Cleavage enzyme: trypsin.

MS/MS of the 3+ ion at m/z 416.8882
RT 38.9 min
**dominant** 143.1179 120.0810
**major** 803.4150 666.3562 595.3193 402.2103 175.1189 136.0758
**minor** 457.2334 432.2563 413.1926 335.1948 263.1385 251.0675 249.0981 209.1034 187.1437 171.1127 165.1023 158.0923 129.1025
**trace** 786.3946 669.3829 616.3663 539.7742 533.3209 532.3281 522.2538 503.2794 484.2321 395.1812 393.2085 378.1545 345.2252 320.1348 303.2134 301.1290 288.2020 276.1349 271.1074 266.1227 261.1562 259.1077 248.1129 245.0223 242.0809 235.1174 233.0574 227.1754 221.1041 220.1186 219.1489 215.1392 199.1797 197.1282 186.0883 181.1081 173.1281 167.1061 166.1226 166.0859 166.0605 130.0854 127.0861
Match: AVFQHAYSGLR
Probability correct: 99%
Alternatives: none
Calculated mass: 1247.6411 Da; Intensity explained: 67%; Protein's organism: Salpingoeca rosetta; Measured neutral mass: 1247.643 Da
Peak identities:
120.08 → imm(F)
136.08 → imm(Y)
143.12 → a2
158.09 → y1-NH3
171.11 → b2
175.12 → y1
181.11 → int. HA-CO
209.10 → int. HA
266.12 → int. QH
276.13 → int. FQ
288.20 → y2
345.23 → y3
393.21 → y7-H2O++
402.21 → y7++
413.19 → int. FQH
432.26 → y4
457.23 → y8-H2O++
484.23 → int. FQHA
539.77 → y9++
595.32 → y5
666.36 → y6
786.39 → y7-NH3
803.42 → y7